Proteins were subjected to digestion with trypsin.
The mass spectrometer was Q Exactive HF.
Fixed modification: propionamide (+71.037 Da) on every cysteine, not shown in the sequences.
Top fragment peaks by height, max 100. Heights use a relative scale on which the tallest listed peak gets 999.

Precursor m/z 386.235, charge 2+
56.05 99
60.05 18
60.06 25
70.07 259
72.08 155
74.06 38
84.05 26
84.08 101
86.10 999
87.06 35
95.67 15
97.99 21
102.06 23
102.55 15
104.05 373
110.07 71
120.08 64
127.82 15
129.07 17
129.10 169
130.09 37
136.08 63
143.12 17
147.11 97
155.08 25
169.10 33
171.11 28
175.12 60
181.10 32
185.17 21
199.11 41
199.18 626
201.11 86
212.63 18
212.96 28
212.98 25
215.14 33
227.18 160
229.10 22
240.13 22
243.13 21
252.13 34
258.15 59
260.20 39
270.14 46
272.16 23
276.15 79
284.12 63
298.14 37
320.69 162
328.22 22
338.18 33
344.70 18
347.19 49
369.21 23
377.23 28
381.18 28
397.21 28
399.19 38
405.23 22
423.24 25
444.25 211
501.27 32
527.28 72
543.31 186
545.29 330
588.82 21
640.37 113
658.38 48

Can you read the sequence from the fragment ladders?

The precursor sits at m/z 386.235 with charge 2+, so the neutral mass is 770.455 Da.

y series, read from the C-terminus, starting from water plus a proton (19.018):
y1 147.11: +128.09 = K
y2 276.15: +129.04 = E
y3 347.19: +71.04 = A
y4 444.25: +97.06 = P
y5 545.29: +101.04 = T
y6 658.38: +113.09 = L/I
Last y ion to whole peptide (MH+): 113.08 = L/I

b ions in order from the N-terminus, measured from a proton (1.007):
b2 227.18: +226.17 = a gap consistent with L/I + L/I
b3 328.22: +101.04 = T

The match is LITPAEK (calculated mass 770.454 Da). These steps cannot tell L from I.

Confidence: 99%
Peak annotations: y(1) at 147.11, y(2) at 276.15, y(3) at 347.19, y(4) at 444.25, y(5) at 545.29, y(6) at 658.38, b(2) at 227.18, b(3) at 328.22, y(1)-H2O at 129.10, y(1)-NH3 at 130.09, y(2)-H2O at 258.15, y(5)-H2O at 527.28, y(6)-H2O at 640.37, y(6)-H2O^2+ at 320.69, a(2) at 199.18, parent-H2O^2+ at 377.23, int PA at 169.10, int TP-CO at 171.11, int TP-H2O at 181.10, int TP at 199.11, int IT at 215.14, int TPA-H2O at 252.13, int TPA at 270.14, int PAE at 298.14, int TPAE at 399.19, immonium P at 70.07, immonium T at 74.06, immonium E-H2O at 84.05, immonium K-NH3 at 84.08, immonium L/I at 86.10, immonium E at 102.06